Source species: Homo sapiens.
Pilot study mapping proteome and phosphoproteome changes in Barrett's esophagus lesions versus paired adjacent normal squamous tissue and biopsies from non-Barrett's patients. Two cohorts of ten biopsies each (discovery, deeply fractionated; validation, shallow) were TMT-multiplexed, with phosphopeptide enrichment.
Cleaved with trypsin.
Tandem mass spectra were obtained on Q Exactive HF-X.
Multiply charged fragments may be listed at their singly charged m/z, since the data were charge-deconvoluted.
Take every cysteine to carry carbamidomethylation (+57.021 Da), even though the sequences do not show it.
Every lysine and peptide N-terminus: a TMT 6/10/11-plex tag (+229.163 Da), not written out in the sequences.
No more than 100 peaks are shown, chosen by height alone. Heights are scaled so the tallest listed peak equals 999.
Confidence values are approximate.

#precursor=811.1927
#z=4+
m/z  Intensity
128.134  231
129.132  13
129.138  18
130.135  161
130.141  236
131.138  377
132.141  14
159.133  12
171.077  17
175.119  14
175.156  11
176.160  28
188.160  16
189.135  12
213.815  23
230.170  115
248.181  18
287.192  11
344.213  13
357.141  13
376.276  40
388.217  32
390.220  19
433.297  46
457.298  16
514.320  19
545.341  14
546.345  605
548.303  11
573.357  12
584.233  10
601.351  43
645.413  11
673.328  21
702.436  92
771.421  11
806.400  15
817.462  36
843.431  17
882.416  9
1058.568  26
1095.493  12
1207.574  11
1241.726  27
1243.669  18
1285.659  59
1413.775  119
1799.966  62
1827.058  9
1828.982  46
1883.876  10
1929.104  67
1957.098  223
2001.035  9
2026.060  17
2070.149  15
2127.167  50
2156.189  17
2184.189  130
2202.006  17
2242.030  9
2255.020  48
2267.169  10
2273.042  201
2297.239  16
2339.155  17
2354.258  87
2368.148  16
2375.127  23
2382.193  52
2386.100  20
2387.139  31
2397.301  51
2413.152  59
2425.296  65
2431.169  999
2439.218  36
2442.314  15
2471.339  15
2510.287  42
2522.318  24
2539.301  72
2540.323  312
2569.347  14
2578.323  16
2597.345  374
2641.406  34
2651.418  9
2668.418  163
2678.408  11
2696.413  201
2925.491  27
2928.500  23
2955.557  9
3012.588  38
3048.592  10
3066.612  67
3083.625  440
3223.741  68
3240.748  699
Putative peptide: GGLGSP[+15.9949]GP[+15.9949]KGDKGEP[+15.9949]GGP[+15.9949]GADGVP[+15.9949]GK 75%; alternatively none of these 25%
Measured neutral mass: 3240.742 Da
Peak assignments: 546.345: y3, 131.138: reporter ion, 2597.345: b22, 2540.323: b21, 130.141: reporter ion, 128.134: reporter ion, 1957.098: b14, 2696.413: b23, 2668.418: a23, 130.135: reporter ion, 2184.189: b17, 1413.775: b11, 230.170: tag ion, 702.436: y5, 2354.258: b19, 1929.104: a14, 2425.296: b20, 1285.659: y12, 2397.301: a20, 2127.167: b16, 1828.982: y15, 433.297: y2, 601.351: b5, 376.276: y1, 817.462: y6, 2641.406: y21, 1241.726: b9, 1058.568: y9, 2522.318: b21-H2O, 514.320: b4, 129.138: reporter ion, 171.077: int P[+15.9949]G, 2156.189: a17, 2297.239: b18, 457.298: b3, 2471.339: y19, 2070.149: b15, 2569.347: a22, 132.141: reporter ion iso1, 129.132: reporter ion, 357.141: int GEP[+15.9949]G, 344.213: b2, 573.357: a5, 287.192: b1, 771.421: b7, 645.413: y4, 2678.408: b23-H2O, 2001.035: y17, 2955.557: y25